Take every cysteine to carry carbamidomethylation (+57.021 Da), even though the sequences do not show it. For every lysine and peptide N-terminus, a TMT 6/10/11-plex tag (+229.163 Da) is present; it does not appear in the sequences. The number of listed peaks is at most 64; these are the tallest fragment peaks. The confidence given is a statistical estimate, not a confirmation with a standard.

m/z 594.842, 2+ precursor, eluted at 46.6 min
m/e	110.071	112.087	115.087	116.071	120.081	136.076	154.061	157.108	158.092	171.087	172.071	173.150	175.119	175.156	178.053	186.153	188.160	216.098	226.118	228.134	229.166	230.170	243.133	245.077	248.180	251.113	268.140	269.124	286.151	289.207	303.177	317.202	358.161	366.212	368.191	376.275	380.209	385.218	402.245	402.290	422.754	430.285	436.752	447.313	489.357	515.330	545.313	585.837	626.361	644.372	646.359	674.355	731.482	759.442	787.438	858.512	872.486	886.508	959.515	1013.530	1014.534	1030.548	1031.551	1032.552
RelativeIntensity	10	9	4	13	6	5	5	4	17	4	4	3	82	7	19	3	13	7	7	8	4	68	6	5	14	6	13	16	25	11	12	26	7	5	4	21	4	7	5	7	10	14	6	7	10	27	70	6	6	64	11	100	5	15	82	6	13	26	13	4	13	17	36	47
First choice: SLDELVQR
Assignment confidence: very high
Modified residues: only the fixed ones; Elemental formula: C48[13C]4H90N13[15N]O17; Intensity explained: 67%; Backbone bonds with an ion: 7 of 7; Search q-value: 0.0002; Residues the ladder does not order: none
Assigned peaks: 112.087 [imm(R-NH3)]; 157.108 [y(1)-H2O]; 158.092 [y(1)-NH3]; 175.119 [y(1)]; 228.134 [int. VQ]; 230.170 [intact tag]; 243.133 [int. EL]; 245.077 [int. DE]; 286.151 [y(2)-NH3]; 289.207 [a(1)]; 303.177 [y(2)]; 317.202 [b(1)]; 358.161 [int. LDE]; 385.218 [y(3)-NH3]; 402.245 [y(3)]; 402.290 [a(2)]; 430.285 [b(2)]; 515.330 [y(4)]; 545.313 [b(3)]; 585.837 [p-H2O^2+]; 626.361 [y(5)-H2O]; 644.372 [y(5)]; 646.359 [a(4)]; 674.355 [b(4)]; 759.442 [a(5)]; 787.438 [b(5)]; 858.512 [a(6)]; 872.486 [y(7)]; 886.508 [b(6)]

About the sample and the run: Proteins were proteolysed with trypsin.